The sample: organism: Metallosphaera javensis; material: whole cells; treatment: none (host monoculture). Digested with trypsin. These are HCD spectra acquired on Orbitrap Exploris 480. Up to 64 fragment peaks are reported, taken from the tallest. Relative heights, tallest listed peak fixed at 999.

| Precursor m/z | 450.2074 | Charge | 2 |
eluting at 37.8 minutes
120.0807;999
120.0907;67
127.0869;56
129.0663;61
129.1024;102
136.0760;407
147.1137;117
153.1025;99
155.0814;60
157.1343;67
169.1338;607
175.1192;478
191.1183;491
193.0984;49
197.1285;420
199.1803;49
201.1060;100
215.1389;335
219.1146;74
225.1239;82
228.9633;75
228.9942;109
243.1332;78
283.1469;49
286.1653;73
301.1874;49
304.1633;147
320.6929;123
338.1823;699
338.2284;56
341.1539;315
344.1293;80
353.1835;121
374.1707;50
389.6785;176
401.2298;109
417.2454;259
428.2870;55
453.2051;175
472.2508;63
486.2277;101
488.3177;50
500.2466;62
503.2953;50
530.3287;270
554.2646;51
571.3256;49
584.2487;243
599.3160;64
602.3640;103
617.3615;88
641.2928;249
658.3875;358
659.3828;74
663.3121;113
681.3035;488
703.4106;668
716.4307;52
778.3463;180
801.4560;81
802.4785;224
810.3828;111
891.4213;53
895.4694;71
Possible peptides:
1. AFPMDYR 98%
Mods: none
Formula: C41H58N10O11S
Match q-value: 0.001
Observed mass: 898.400 Da
Stretches of unproven order: A1-F2
Annotation:
mz,ion
120.0807,Imm-F
136.0760,Imm-Y
175.1192,y(1)+
191.1183,a(2)+
219.1146,b(2)+
338.1823,y(2)+
341.1539,y(5)++
344.1293,int(PMD)
453.2051,y(3)+
584.2487,y(4)+
681.3035,y(5)+